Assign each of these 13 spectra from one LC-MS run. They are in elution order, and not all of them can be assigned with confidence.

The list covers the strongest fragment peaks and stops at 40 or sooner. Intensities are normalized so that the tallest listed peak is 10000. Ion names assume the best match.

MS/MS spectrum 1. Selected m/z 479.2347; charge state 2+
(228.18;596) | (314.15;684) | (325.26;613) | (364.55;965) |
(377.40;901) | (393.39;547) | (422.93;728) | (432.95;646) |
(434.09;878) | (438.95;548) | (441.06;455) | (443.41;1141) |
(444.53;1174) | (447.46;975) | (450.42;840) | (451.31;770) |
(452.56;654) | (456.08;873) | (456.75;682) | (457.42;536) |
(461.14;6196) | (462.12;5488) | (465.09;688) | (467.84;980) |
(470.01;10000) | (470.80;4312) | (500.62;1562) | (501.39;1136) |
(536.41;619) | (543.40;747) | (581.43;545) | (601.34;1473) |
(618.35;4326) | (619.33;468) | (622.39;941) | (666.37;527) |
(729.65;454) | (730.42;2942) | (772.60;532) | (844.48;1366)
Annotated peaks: 228.18: b2 | 422.93: y7(2+) | 470.01: parent-H2O(2+) | 601.34: y5 | 730.42: y6 | 844.48: y7
Proposed peptides:
1) INETESEK[Label:13C(6)15N(2)] (confidence 0.98)
Formula: C32[13C]6H64N8[15N]2O18; Bond coverage: 3 of 7; Protein: ATP-dependent Clp protease ATP-binding subunit ClpC (clpC, Q99W78); Residues: 491-498; Observed mass: 956.455 Da; Order taken from the database: T4-K8

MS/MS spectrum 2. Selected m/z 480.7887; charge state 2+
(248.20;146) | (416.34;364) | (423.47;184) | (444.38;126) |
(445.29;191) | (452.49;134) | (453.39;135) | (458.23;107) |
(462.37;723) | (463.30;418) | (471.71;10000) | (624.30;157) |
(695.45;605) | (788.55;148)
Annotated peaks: 416.34: y7(2+) | 471.71: parent-H2O(2+) | 695.45: y6
Proposed peptides:
1) EK[Label:13C(6)15N(2)]ANELLK[Label:13C(6)15N(2)] (confidence 0.80)
Observed mass: 959.563 Da

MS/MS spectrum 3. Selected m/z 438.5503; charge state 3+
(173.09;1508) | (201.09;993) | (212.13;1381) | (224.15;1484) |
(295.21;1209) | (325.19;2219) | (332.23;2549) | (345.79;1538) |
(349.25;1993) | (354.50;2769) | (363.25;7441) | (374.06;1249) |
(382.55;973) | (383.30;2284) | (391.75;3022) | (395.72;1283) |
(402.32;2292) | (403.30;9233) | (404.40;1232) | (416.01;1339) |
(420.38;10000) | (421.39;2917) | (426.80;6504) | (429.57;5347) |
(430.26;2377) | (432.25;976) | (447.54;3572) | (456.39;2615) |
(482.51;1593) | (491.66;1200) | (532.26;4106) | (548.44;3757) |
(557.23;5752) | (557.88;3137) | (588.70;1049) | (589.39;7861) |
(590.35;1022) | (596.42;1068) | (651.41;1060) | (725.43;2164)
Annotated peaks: 201.09: b2 | 295.21: y5(2+) | 332.23: y2 | 349.25: b3-H2O | 363.25: b6(2+) | 391.75: b7(2+) | 403.30: y3 | 404.40: y3+i | 456.39: b8(2+) | 491.66: b9(2+) | 532.26: y4 | 557.23: y9(2+) | 589.39: y5 | 590.35: y5+i | 596.42: b5 | 725.43: b6
Proposed peptides:
1) SIR[Label:13C(6)15N(4)]DNEGEAFR[Label:13C(6)15N(4)] (confidence 0.99)
Formula: C41[13C]12H84N10[15N]8O20; Bond coverage: 6 of 10; Protein: Chromosomal replication initiator protein DnaA (dnaA, A6QD41); Residues: 197-207; Observed mass: 1312.629 Da; Order taken from the database: S1-I2, R3-N5, F10-R11

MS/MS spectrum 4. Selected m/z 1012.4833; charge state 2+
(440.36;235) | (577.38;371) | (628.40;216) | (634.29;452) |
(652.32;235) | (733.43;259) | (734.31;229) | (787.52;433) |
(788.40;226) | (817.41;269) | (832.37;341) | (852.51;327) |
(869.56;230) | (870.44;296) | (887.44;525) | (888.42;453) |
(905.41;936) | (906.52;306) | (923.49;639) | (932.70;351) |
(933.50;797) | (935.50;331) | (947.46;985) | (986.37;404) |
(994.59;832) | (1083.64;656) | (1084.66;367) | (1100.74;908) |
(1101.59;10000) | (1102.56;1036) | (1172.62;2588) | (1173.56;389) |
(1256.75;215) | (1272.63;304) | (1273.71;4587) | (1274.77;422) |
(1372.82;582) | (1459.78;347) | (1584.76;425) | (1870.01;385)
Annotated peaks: 440.36: y4 | 577.38: y5 | 628.40: y13-H2O(2+) | 634.29: b6-H2O | 652.32: b6 | 733.43: b7-H2O | 787.52: y16(2+) | 852.51: b8 | 905.41: b9-H2O | 923.49: b9 | 933.50: y9 | 935.50: b19(2+) | 1083.64: y11-H2O | 1101.59: y11 | 1102.56: y11+i | 1172.62: y12 | 1173.56: y12+i | 1256.75: y13-NH3 | 1273.71: y13 | 1274.77: y13+i | 1372.82: y14 | 1459.78: y15 | 1584.76: b16 | 1870.01: b19
Proposed peptides:
1) SSFENSVTAPAGNQGHGLDK[Label:13C(6)15N(2)] (confidence 0.99)
Formula: C78[13C]6H130N24[15N]2O32; Bond coverage: 10 of 19; Protein: Aconitate hydratase A (acnA, P63433); Residues: 392-411; Observed mass: 2022.952 Da; Order taken from the database: S1-E4, P10-A11, G12-G15, G17-D19

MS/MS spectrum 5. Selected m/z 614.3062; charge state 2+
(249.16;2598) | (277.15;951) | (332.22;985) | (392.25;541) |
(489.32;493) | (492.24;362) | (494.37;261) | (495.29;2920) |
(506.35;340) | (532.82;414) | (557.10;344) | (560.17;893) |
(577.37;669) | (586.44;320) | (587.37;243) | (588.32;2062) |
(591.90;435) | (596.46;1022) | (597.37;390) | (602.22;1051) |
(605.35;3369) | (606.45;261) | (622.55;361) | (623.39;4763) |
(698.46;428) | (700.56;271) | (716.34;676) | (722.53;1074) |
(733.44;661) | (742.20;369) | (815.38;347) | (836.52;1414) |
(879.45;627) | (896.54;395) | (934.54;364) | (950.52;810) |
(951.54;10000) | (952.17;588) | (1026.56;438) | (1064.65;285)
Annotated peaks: 249.16: a2 | 277.15: b2 | 332.22: y2 | 392.25: b3 | 489.32: b4-NH3 | 495.29: y3 | 506.35: b4 | 532.82: y8(2+) | 577.37: a5 | 588.32: b5-NH3 | 623.39: y4 | 716.34: b6-NH3 | 722.53: y5 | 733.44: b6 | 836.52: y6 | 879.45: b7-NH3 | 896.54: b7 | 934.54: y7-NH3 | 951.54: y7 | 1026.56: b8-NH3 | 1064.65: y8
Proposed peptides:
1) YIDNVQYFR[Label:13C(6)15N(4)] (confidence 0.99)
Formula: C51[13C]6H80N10[15N]4O16; Bond coverage: 7 of 8; Observed mass: 1226.598 Da; Order taken from the database: F8-R9

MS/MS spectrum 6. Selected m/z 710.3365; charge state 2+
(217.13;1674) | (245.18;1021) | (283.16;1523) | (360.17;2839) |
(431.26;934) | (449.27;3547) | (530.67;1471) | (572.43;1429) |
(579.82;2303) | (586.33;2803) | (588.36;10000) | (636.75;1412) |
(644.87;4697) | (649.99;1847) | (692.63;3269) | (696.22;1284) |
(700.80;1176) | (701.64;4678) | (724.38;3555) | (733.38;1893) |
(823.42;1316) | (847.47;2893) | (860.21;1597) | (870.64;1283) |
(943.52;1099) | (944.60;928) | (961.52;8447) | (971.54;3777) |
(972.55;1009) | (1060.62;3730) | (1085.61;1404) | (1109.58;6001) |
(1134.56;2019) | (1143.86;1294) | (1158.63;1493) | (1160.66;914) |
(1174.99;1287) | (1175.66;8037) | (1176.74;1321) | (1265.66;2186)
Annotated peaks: 217.13: a2 | 245.18: b2 | 360.17: b3 | 431.26: a4 or y3-H2O | 449.27: y3 | 586.33: y4 | 588.36: y9(2+) | 644.87: y10(2+) | 701.64: parent-H2O(2+) | 733.38: y5 | 847.47: y6 | 943.52: a8 or y7-H2O | 961.52: y7 | 971.54: b8 | 972.55: b8+i | 1060.62: y8 | 1134.56: b9 | 1158.63: y9-NH3 | 1175.66: y9 | 1176.74: y9+i | 1265.66: b10
Proposed peptides:
1) MIDVNNFHYMK[Label:13C(6)15N(2)] (confidence 0.99)
Formula: C57[13C]6H94N14[15N]2O17S2; Bond coverage: 10 of 10; Observed mass: 1418.658 Da; Order taken from the database: none

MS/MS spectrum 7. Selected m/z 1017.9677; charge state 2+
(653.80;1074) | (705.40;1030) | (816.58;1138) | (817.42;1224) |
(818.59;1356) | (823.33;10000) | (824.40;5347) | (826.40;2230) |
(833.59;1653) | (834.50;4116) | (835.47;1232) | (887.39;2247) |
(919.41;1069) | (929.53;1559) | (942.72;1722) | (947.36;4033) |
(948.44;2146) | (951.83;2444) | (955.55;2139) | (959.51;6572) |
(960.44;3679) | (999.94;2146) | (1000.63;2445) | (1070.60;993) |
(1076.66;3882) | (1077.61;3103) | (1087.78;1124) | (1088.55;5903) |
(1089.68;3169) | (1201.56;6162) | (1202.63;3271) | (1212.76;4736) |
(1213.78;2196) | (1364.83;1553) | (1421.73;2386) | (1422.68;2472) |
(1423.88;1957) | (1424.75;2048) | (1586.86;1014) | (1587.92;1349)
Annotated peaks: 816.58: b7-H2O | 823.33: y7 | 824.40: y7+i | 834.50: b7 | 835.47: b7+i | 929.53: b8-H2O | 947.36: b8 | 948.44: b8+i | 951.83: b16(2+) | 959.51: y8 | 960.44: y8+i | 1070.60: y9-H2O | 1076.66: b9 | 1077.61: b9+i | 1088.55: y9 | 1089.68: y9+i | 1201.56: y10 | 1202.63: y10+i | 1212.76: b10 | 1213.78: b10+i | 1364.83: y11 | 1421.73: y12 | 1422.68: y12+i | 1586.86: b13
Proposed peptides:
1) LLEEEGYIEK[Label:13C(6)15N(2)]PNYGEED (confidence 0.99)
Formula: C83[13C]6H131N17[15N]2O35; Bond coverage: 8 of 16; Protein: Dephospho-CoA kinase (coaE, P63830); Residues: 191-207; Observed mass: 2033.921 Da; Order taken from the database: L1-E5, P11-Y13, G14-E16

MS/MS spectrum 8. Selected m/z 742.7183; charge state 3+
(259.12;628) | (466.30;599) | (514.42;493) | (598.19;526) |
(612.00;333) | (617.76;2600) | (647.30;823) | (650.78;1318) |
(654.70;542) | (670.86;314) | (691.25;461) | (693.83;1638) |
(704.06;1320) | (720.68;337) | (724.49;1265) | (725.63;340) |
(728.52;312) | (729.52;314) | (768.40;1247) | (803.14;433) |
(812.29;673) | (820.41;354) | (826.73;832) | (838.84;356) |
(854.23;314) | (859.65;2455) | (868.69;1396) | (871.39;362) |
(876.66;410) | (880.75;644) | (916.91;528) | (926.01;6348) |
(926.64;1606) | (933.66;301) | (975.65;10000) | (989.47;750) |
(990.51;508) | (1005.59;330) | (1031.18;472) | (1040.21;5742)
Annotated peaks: 259.12: y2-H2O | 617.76: b17(3+) | 647.30: b12(2+) | 650.78: b18(3+) | 691.25: y6 | 693.83: b19(3+) | 704.06: b13(2+) | 768.40: b14(2+) | 820.41: y7 | 859.65: b16-H2O(2+) | 868.69: b16(2+) | 926.01: b17(2+) | 975.65: b18(2+) | 1031.18: b19-H2O(2+) | 1040.21: b19(2+)
Proposed peptides:
1) VGPQDK[Label:13C(6)15N(2)]PLHDVVIESIDVEE (confidence 0.90)
Formula: C91[13C]6H156N22[15N]2O35; Bond coverage: 7 of 19; Protein: Putative peptidyl-prolyl cis-trans isomerase (SAV0954, Q99VD4); Residues: 178-197; Observed mass: 2225.133 Da; Order taken from the database: V1-V12, S15-I16

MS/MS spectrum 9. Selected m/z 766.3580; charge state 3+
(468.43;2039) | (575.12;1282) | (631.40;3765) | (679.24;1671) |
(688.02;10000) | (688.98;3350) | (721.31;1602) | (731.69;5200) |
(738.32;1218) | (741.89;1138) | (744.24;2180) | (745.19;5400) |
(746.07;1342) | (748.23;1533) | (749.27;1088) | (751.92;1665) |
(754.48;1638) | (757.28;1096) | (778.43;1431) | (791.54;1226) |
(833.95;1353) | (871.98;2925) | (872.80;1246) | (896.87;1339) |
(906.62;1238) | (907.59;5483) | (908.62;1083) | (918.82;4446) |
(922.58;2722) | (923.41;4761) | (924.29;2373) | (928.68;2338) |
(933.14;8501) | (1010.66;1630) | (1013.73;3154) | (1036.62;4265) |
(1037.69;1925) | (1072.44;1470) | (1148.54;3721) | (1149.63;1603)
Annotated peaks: 468.43: y4 | 575.12: b10(2+) or y9(2+) | 631.40: y5 or b11(2+) | 688.02: y11(2+) | 721.31: b6 | 745.19: y12(2+) | 778.43: y6 | 833.95: b14(2+) | 906.62: b15-H2O(2+) | 907.59: y7 | 908.62: y7+i | 918.82: y15(2+) | 923.41: b8 | 924.29: b8+i | 1013.73: b17-H2O(2+) | 1036.62: y8 | 1037.69: y8+i | 1148.54: b10
Proposed peptides:
1) TMNNEMSDPQIEEFYTIVK[Label:13C(6)15N(2)] (confidence 0.99)
Formula: C93[13C]6H153N21[15N]2O35S2; Bond coverage: 10 of 18; Protein: DEAD-box ATP-dependent RNA helicase CshA (cshA, Q99SH6); Residues: 205-223; Observed mass: 2296.052 Da; Order taken from the database: T1-N4, E5-M6, P9-Q10, T16-K19

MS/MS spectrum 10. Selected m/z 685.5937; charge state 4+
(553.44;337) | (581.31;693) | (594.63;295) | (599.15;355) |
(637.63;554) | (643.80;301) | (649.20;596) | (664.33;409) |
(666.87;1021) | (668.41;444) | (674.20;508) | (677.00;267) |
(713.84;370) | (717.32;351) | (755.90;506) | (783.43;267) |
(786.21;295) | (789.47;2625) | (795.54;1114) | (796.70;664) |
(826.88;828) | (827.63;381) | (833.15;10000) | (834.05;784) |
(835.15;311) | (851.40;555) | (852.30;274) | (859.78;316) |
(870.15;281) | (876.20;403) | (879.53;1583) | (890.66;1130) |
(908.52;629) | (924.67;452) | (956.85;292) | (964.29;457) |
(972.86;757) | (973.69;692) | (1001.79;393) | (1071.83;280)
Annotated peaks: 553.44: y5 | 664.33: y6-H2O | 666.87: y11(2+) | 789.47: y20(3+) | 795.54: y7 | 796.70: y7+i | 826.88: y21-H2O(3+) or b14-NH3(2+) | 833.15: y21(3+) | 908.52: b15(2+)
Proposed peptides:
1) NEMTDLQSTHK[Label:13C(6)15N(2)]DFLFEIEEVGIK[Label:13C(6)15N(2)] (confidence 0.85)
Formula: C108[13C]12H187N25[15N]4O41S; Bond coverage: 6 of 22; Protein: GTP cyclohydrolase FolE2 (folE2, A6QEL9); Residues: 31-53; Observed mass: 2738.346 Da; Order taken from the database: N1-E2, T4-D12, F13-F15, I17-E18, E19-K23

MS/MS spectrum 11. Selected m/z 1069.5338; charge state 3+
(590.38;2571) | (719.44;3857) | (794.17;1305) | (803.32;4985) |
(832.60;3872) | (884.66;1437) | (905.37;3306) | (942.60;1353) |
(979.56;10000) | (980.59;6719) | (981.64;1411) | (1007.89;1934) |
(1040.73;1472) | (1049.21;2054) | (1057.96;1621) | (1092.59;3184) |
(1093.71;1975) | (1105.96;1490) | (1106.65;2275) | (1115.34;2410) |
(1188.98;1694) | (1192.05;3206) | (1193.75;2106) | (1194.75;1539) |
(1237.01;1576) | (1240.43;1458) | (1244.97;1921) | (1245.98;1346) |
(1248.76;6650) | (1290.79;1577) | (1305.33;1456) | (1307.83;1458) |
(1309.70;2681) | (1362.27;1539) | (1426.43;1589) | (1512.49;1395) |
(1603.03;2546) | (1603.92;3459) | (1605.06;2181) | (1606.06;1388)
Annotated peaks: 590.38: y4 | 719.44: y5 | 803.32: y13(2+) | 832.60: y6 | 884.66: y14(2+) | 979.56: y7 | 980.59: y7+i | 1007.89: b18(2+) | 1049.21: b19-H2O(2+) | 1057.96: b19(2+) | 1092.59: y8 | 1093.71: y8+i | 1105.96: b20-H2O(2+) | 1192.05: y19(2+) | 1193.75: y9 | 1194.75: y9+i | 1244.97: b22(2+) | 1290.79: y10-NH3 | 1307.83: y10 | 1603.03: b14
Proposed peptides:
1) GADIQNILSFEK[Label:13C(6)15N(2)]DYPEANTIFLEQNYR[Label:13C(6)15N(4)] (confidence 0.90)
Formula: C131[13C]12H214N30[15N]6O47; Bond coverage: 10 of 26; Protein: ATP-dependent DNA helicase PcrA (pcrA, P64318); Residues: 257-283; Observed mass: 3205.580 Da; Order taken from the database: G1-L8, S9-D13, P15-A17, Q24-R27

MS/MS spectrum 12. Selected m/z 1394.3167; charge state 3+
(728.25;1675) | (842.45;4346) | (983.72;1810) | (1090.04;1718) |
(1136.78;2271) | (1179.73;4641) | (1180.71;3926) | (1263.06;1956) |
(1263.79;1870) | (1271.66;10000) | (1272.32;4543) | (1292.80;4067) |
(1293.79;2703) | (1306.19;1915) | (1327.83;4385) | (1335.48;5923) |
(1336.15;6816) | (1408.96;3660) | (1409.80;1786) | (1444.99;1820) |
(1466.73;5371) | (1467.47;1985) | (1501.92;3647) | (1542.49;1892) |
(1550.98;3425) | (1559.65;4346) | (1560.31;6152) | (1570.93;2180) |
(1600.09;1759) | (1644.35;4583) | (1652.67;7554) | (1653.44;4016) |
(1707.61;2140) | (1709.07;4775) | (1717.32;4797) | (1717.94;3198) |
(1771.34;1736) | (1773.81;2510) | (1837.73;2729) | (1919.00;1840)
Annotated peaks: 983.72: y8 | 1090.04: y19(2+) | 1179.73: y10 | 1180.71: y10+i | 1263.06: y22-H2O(2+) or y22-NH3(2+) | 1271.66: y22(2+) | 1292.80: y11 | 1293.79: y11+i | 1306.19: b24(2+) | 1327.83: y35(3+) | 1336.15: y24(2+) | 1408.96: y25(2+) | 1444.99: b26(2+) | 1466.73: y26(2+) | 1501.92: b27(2+) | 1559.65: y28(2+) | 1570.93: y13 | 1600.09: b29(2+) | 1652.67: y29(2+) | 1707.61: y14 | 1717.32: y30(2+) | 1771.34: b32-H2O(2+) | 1773.81: y31(2+) | 1837.73: b33(2+) | 1919.00: b34(2+)
Proposed peptides:
1) AEGFDDIEWGEDFGAPHETAIAN[Deamidated]HYDLPVFITNYPTK (confidence 0.75)
Observed mass: 4179.928 Da

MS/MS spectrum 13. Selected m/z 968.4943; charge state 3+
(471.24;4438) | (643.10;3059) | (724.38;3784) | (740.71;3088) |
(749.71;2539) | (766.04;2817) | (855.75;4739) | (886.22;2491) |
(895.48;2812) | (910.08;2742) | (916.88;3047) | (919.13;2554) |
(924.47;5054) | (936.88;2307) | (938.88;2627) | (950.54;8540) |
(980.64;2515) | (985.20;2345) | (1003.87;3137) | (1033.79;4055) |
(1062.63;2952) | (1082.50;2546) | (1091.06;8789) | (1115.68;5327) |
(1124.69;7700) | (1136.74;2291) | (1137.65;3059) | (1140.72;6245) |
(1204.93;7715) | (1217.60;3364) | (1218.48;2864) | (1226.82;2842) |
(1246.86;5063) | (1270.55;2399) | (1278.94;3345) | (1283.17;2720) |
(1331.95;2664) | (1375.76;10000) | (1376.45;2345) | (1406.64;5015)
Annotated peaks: 724.38: y6 | 749.71: b13(2+) | 886.22: b15-H2O(2+) | 924.47: b8 | 1033.79: b17(2+) | 1115.68: y9 | 1204.93: b20(2+) | 1278.94: y21(2+) | 1406.64: y11
Proposed peptides:
1) HLPAQFTETEMLVQYDYLVEDLLK[Label:13C(6)15N(2)] (confidence 0.90)
Formula: C127[13C]6H203N27[15N]2O41S; Bond coverage: 7 of 23; Protein: Urease accessory protein UreE (ureE, A6QJD1); Residues: 102-125; Observed mass: 2902.461 Da; Order taken from the database: H1-P3, A4-E8, T9-V13, Q14-Y15, D16-Y17, V19-E20, D21-K24

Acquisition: The material is from Staphylococcus aureus subsp. aureus str. Newman. Proteins were proteolysed with trypsin. These are CID spectra. Fragment m/z values are accurate only to about 0.5.